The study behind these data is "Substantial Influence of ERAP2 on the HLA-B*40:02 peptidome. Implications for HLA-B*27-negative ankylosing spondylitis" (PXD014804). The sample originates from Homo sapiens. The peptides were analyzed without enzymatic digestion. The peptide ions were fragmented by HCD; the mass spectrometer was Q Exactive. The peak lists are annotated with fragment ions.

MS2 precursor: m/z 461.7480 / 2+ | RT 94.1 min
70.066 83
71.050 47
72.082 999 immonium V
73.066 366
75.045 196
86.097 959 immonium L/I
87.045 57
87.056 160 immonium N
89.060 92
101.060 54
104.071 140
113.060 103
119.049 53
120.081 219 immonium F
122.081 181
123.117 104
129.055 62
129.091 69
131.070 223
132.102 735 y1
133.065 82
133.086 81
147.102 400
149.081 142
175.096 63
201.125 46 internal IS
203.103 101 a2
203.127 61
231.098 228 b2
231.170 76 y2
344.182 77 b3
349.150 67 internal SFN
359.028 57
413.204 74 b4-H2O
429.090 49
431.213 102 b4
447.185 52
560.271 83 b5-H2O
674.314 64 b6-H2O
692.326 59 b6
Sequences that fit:
#1 TEISFNVL (very strong)
PTMs: none | Theoretical neutral mass: 921.4807 Da | Mass error: +0.8 ppm | Intensity explained: 59% | Bonds covered: 5 of 7 | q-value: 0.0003 | Taxon: Homo sapiens | Neutral mass: 921.481 Da